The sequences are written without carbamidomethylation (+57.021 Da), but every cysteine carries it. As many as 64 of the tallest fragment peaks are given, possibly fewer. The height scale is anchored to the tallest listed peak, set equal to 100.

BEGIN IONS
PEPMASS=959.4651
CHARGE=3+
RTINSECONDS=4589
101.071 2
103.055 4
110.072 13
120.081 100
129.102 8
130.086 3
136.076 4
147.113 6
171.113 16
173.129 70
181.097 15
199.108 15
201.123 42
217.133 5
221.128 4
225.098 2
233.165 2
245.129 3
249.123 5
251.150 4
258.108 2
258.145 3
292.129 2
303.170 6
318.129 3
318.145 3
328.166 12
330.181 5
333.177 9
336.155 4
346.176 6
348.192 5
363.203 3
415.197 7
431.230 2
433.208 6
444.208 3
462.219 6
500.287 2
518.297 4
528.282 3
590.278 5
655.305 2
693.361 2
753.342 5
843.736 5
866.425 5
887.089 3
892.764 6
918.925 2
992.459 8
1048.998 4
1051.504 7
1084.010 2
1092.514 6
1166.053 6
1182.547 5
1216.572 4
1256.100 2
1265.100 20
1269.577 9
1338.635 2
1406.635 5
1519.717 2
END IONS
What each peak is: 147.113 is y1 +K, 333.177 is y3 +GE, 462.219 is y4 +E, 590.278 is y5 +Q, 753.342 is y6 +Y, 866.425 is y7 +L, 1051.504 is y9 +GQ, 1182.547 is y10 +M, 1269.577 is y11 +S, 1406.635 is y12 +H, 1519.717 is y13 +L, 918.925 is y16++ +TTD, 992.459 is y17++ +F, 1048.998 is y18++ +L, 1092.514 is y19++ +S, 1166.053 is y20++ +F, 1216.572 is y21++ +T, 1265.100 is y22++ +P, 843.736 is y22+++, 1338.635 is y23++ +F, 892.764 is y23+++, 201.123 is b2 +SL, 348.192 is b3 +F, 693.361 is b6 +PTF, 129.102 is y1-H2O, 130.086 is y1-NH3, 258.145 is y2-H2O, 444.208 is y4-H2O, 1084.010 is y19-NH3++, 1256.100 is y22-H2O++, 330.181 is b3-H2O, 528.282 is b5-H2O, 173.129 is a2, 171.113 is internal PT-CO, 181.097 is internal PT-H2O, 199.108 is internal PT, 217.133 is internal FP-CO, 221.128 is internal TF-CO, 225.098 is internal HS, 245.129 is internal FP, 249.123 is internal TF, 251.150 is internal LH, 258.108 is internal QE, 292.129 is internal YQ, 318.129 is internal TTD, 318.145 is internal TFS-H2O, 328.166 is internal FPT-H2O, 336.155 is internal TFS, 346.176 is internal FPT, 433.208 is internal PTFS, 101.071 is immonium Q, 110.072 is immonium H, 120.081 is immonium F, 136.076 is immonium Y
Possible sequences:
#1 SLFPTFSLFTTDLHSMGQLYQEGEK | almost certain
Modifications: none; Molecular formula: C131H194N30O41S; Calculated monoisotopic mass: 2875.3738 Da; Precursor mass error: -0.1 ppm; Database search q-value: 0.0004; Neutral mass: 2875.373 Da; Order not fixed by the main ion series: S1-L2, T10-D12, G17-Q18, G23-E24

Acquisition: Enzymatic digestion was performed using trypsin. The spectra were recorded on Q Exactive.